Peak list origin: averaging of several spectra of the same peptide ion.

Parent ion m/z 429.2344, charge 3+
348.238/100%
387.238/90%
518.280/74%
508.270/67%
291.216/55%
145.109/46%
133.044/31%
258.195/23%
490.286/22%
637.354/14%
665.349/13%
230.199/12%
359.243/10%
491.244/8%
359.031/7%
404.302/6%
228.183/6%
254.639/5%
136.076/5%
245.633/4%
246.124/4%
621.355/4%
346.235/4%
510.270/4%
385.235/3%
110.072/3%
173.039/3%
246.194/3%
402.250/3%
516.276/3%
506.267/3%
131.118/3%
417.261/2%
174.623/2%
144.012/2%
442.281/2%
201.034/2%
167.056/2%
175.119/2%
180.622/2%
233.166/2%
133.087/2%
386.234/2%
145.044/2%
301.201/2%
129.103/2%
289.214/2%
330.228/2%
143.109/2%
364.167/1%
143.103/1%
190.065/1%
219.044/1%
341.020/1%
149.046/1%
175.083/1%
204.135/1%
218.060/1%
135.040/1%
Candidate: (itraq4)-LEMFIC(cam)GK(itraq4)
How sure: confident, 99%
Mods: an iTRAQ 4-plex tag on the N-terminus, carbamidomethylation on C6 and an iTRAQ 4-plex tag on K8; Chemical formula: C52[13C]6H96N12[15N]2O14S2
Explained peaks: immonium C(cam) 133.044 | intact tag 145.109 | y2^2 174.623 | int C(cam)G-28 190.065 | int C(cam)G 218.060 | a1 230.199 | y3-17^2 246.124 | y3^2 254.639 | b1 258.195 | y1 291.216 | y2-18 330.228 | y2 348.238 | a2 359.243 | b2 387.238 | a3 490.286 | y3-17 491.244 | y3 508.270 | b3 518.280 | y4 621.355 | a4 637.354 | b4 665.349

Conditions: The biological material was derived from Plasmodium falciparum. Fragmentation was done with HCD.